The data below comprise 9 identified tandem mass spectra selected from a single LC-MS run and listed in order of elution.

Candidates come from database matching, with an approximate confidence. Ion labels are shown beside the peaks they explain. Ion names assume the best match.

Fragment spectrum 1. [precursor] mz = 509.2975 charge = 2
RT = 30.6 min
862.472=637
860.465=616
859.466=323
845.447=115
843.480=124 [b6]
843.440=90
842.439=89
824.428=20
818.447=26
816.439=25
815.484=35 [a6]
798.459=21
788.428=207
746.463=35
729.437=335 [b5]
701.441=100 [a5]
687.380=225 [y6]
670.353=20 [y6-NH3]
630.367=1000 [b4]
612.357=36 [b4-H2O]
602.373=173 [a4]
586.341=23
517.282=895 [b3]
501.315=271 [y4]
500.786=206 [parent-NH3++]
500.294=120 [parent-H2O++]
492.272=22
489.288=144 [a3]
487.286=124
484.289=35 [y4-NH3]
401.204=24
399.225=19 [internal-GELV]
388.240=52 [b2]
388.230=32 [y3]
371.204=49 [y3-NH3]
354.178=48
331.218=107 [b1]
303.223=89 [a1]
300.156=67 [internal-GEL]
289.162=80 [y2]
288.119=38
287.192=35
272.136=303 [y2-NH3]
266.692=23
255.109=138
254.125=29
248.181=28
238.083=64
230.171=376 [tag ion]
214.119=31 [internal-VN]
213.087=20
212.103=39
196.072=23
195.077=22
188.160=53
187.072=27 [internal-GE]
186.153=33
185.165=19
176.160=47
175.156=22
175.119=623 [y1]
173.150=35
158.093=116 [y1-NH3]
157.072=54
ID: [TMT6plex]-TGELVNR
How sure: 99%

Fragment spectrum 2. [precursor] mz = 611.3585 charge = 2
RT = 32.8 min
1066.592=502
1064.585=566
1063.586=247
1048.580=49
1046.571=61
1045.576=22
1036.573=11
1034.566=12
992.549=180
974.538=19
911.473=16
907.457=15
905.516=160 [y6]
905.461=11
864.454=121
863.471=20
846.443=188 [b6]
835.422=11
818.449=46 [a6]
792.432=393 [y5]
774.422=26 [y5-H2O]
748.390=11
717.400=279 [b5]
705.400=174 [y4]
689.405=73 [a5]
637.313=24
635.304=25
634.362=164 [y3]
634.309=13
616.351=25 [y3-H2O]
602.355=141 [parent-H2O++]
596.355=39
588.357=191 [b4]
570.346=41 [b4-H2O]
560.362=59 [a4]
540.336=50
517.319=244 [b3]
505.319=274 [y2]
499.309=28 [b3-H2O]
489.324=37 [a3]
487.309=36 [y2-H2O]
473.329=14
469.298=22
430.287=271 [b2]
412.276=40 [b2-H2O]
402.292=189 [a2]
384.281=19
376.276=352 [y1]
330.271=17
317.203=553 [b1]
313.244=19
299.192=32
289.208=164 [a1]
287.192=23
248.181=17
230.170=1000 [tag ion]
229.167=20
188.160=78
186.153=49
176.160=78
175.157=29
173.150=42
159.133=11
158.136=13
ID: [TMT6plex]-SISAEEK[TMT6plex]
How sure: 99%

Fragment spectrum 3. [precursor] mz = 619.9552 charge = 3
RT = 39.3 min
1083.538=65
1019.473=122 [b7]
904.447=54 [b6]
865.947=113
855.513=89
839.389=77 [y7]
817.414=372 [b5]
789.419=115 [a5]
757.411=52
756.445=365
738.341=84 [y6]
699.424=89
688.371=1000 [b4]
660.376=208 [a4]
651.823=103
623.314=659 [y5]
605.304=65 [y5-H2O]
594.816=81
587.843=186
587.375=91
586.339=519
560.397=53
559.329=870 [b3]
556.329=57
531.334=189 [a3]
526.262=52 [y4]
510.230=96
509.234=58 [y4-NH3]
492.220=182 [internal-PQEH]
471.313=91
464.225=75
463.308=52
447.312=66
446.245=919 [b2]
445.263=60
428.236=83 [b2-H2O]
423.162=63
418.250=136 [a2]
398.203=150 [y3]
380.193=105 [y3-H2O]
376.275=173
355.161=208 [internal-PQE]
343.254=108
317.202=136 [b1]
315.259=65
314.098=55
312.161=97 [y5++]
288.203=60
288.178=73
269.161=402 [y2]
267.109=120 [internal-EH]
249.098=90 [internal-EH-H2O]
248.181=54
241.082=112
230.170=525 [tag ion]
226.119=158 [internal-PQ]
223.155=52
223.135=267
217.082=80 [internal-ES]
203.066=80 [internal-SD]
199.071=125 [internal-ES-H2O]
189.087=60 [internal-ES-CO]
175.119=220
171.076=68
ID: [TMT6plex]-SELEESDTDPQEHI
How sure: 99%

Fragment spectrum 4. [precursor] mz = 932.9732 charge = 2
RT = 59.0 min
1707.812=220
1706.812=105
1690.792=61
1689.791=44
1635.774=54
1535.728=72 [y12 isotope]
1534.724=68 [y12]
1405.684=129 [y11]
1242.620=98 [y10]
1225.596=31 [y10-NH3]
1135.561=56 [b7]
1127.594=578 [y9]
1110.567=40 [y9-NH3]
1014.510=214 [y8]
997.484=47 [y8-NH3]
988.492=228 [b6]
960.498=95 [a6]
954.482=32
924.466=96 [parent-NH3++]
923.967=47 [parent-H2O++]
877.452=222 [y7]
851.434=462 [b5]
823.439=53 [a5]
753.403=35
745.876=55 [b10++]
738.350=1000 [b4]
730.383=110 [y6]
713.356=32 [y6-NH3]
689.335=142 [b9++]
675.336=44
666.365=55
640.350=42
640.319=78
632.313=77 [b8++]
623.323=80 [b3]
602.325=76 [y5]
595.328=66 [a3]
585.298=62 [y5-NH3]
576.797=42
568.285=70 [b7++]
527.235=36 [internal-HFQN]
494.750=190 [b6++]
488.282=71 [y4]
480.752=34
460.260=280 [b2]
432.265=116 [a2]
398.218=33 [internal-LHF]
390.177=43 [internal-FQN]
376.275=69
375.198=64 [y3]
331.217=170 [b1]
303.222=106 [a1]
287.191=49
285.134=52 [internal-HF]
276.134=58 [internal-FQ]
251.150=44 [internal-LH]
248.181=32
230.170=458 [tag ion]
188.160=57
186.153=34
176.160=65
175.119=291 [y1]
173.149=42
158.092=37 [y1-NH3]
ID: [TMT6plex]-TEYDLHFQNLAER
How sure: 99%

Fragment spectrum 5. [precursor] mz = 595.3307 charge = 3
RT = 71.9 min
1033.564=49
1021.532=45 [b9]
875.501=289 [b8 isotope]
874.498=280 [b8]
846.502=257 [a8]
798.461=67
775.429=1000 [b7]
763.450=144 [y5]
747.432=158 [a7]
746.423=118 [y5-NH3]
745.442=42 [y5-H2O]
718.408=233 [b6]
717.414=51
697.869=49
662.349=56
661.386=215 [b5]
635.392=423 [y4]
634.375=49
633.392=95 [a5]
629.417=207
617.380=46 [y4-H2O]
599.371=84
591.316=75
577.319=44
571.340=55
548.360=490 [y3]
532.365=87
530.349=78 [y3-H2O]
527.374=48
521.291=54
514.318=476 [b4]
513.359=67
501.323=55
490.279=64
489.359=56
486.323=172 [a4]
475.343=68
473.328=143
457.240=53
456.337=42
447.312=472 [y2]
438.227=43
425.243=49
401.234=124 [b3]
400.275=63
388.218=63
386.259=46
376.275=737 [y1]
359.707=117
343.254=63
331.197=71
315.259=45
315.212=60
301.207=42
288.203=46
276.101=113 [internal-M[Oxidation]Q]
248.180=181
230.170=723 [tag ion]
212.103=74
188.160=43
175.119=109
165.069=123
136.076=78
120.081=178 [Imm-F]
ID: [TMT6plex]-GGGLFGGVM[Oxidation]QSTAK[TMT6plex]
How sure: 99%

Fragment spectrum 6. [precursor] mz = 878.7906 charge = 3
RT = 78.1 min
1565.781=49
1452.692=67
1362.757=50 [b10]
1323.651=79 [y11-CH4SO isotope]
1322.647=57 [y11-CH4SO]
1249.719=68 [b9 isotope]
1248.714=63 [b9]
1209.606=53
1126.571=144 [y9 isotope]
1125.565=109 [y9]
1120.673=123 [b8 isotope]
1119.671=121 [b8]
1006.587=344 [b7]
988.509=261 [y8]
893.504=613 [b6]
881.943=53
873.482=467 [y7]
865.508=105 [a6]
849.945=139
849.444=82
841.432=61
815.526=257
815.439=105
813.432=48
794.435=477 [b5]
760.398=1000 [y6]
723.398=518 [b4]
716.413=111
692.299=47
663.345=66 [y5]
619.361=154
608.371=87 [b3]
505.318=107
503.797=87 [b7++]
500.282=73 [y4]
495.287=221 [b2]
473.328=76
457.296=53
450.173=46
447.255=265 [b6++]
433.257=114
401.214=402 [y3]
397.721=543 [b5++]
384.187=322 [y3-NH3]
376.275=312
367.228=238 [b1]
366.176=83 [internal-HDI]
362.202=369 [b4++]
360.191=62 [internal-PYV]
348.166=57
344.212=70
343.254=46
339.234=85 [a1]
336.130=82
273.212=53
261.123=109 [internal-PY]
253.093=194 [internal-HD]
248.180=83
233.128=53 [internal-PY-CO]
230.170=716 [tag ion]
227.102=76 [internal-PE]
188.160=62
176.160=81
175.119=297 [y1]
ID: [TMT6plex]-HQLDAVLIENM[Oxidation]HDIPYVPER
How sure: 99%

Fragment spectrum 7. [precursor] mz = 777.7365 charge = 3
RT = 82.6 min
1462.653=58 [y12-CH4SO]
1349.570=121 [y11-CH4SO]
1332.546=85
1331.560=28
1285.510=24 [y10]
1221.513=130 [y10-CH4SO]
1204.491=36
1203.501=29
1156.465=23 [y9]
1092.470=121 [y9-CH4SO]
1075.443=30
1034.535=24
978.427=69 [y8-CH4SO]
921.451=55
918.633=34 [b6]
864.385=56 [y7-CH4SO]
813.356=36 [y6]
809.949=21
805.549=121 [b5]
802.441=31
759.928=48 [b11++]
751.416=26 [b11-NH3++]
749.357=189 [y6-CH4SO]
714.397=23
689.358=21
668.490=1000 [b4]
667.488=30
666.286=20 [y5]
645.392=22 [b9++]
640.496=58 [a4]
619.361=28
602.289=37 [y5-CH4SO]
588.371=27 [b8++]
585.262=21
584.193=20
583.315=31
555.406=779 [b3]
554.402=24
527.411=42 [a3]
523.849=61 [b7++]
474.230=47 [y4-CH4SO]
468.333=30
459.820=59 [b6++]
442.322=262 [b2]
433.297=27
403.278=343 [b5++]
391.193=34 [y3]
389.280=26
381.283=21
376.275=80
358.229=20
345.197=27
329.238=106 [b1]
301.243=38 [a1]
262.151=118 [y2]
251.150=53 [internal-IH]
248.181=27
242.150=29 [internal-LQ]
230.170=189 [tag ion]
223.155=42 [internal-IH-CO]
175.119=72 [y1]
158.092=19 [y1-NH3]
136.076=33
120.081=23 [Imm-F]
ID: [TMT6plex]-VLLIHLQENNDFQM[Oxidation]ESR
How sure: 99%

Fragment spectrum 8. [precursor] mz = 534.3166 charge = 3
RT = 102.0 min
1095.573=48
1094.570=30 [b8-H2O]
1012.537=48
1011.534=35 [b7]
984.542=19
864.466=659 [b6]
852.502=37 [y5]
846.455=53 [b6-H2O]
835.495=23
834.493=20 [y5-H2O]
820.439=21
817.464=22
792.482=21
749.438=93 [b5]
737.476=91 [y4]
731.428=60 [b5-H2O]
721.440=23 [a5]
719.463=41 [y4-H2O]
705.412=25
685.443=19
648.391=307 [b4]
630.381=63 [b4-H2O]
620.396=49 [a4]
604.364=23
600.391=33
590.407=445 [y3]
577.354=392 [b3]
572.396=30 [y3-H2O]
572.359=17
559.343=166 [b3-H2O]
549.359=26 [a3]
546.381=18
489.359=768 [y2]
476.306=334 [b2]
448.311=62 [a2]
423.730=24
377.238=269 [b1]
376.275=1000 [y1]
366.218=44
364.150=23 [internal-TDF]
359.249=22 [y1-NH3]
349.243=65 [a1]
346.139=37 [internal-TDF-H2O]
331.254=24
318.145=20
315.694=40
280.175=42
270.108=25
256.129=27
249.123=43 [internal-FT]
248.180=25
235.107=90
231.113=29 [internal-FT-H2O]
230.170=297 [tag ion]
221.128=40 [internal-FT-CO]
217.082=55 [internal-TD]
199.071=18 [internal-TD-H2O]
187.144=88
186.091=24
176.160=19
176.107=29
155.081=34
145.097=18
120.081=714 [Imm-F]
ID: [TMT6plex]-FVTATDFTLK[TMT6plex]
How sure: 99%

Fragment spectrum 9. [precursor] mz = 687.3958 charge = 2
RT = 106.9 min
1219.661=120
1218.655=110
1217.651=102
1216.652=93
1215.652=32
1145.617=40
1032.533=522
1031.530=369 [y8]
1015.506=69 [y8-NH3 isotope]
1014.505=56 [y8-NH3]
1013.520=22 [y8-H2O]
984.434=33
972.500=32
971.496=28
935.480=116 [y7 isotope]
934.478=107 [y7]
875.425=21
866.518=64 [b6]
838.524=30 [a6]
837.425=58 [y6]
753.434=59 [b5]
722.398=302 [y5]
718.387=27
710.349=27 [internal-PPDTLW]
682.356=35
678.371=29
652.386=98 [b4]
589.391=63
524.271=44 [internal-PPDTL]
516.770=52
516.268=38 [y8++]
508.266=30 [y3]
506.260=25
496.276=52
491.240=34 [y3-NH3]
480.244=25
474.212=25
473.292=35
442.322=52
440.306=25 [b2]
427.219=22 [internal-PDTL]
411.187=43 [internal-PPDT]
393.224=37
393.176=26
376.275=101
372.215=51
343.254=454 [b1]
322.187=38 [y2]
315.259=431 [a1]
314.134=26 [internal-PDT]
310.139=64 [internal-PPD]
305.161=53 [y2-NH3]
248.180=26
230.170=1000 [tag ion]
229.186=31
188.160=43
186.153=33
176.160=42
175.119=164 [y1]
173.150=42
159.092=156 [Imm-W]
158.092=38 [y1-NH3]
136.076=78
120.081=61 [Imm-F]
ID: [TMT6plex]-LPPDTLWFR
How sure: 99%

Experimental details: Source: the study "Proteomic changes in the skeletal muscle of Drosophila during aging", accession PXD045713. Organism of origin: Drosophila melanogaster. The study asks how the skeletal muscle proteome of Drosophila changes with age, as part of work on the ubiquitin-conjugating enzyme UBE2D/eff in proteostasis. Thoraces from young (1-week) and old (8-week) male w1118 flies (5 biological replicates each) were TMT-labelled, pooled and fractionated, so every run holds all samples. Conditions of this sample: run type: fraction series; strain: w1118; material: thorax (skeletal muscle), male; mixed conditions: age 1 week and 8 weeks; fraction: 9. Protease: trypsin. Instrument and fragmentation method: Orbitrap Fusion, HCD.